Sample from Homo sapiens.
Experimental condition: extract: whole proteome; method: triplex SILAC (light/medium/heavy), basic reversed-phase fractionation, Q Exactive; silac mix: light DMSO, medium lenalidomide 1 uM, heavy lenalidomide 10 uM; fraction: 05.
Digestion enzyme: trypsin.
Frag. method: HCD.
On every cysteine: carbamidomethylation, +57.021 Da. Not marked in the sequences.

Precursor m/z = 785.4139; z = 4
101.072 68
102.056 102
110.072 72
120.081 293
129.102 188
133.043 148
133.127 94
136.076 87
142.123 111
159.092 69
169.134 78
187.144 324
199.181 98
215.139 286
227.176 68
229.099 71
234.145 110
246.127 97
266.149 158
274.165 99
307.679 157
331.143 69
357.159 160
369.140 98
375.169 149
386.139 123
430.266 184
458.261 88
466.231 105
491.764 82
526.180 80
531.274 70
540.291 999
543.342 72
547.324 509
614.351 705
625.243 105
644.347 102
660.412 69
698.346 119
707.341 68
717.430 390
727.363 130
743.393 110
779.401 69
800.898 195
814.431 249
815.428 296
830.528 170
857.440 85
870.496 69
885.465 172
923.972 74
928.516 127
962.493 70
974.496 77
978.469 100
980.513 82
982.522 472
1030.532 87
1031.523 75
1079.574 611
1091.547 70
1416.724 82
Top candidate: LTCLGVWLDKVADMKESLPPAAEPSPVSK (0.90)
Modifications: only the fixed ones; Theoretical neutral mass: 3137.6141 Da; Error: +3.9 ppm; Intensity explained: 56%; Bonds covered: 11 of 28; Taxon: Homo sapiens; Order not shown by the fragments: L1-T2, L4-V6, W7-L18, P24-S25, P26-V27, S28-K29
Labelled peaks: 540.291 y11++; 614.351 y6; 1079.574 y11; 982.522 y10; 187.144 a2; 215.139 b2; 814.431 y8; 129.102 y1-H2O; 430.266 y4; 885.465 y9; 357.159 b3-H2O; 266.149 internal PPA; 307.679 y6++; 375.169 b3; 133.043 Imm-C(cam); 234.145 y2; 743.393 y7; 466.231 internal PPAAE; 644.347 b6; 102.056 Imm-E; 458.261 internal KESL; 1030.532 b18++; 857.440 b15-NH3++; 491.764 y10++; 331.143 internal CLG; 159.092 Imm-W